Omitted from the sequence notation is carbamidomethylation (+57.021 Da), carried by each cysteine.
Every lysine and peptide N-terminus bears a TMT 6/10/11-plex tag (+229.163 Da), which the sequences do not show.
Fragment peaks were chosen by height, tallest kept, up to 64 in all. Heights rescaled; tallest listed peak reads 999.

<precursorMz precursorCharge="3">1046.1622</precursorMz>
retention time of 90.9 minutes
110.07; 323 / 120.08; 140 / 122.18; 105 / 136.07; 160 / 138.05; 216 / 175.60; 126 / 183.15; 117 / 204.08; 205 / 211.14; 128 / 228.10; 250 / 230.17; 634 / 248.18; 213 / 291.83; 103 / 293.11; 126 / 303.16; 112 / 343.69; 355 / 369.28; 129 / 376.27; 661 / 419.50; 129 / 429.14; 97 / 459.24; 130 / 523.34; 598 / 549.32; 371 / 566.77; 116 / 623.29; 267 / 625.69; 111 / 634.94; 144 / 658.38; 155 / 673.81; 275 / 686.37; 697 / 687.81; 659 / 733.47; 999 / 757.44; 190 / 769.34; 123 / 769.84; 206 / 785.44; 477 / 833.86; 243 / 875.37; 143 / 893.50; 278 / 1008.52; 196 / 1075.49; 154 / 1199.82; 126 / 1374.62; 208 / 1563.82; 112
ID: YGVHVCGEGGEYETFTLDCPLFK [0.99]
Calculated mass: 3135.5087 Da | Protein's organism: Mus musculus | Measured neutral mass: 3135.465 Da | Order not shown by the fragments: Y1-V3, C6-G10, T14-L17, P20-L21
Interpreted peaks: {"110.07": "imm. H", "120.08": "imm. F", "136.07": "imm. Y", "183.15": "internal-PL-CO", "211.14": "internal-PL", "230.17": "intact tag", "293.11": "internal-EY", "343.69": "b4++", "376.27": "y1", "523.34": "y2", "549.32": "b3", "623.29": "b10++", "658.38": "a4", "686.37": "b4", "687.81": "b11++", "733.47": "y4", "757.44": "a5", "769.34": "b12++", "769.84": "b12++ isotope", "785.44": "b5", "833.86": "b13++", "875.37": "b14-H2O++", "893.50": "y5", "1008.52": "y6", "1374.62": "b11"}

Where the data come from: The sample was taken from Mus musculus. Sample details: run type: fraction series; material: striatum; mixed conditions: vehicle + L-dopa and sitagliptin + L-dopa; fraction: fraction 01. Protease used: trypsin. Fragmentation was carried out by HCD, with Orbitrap Exploris 240 as the instrument.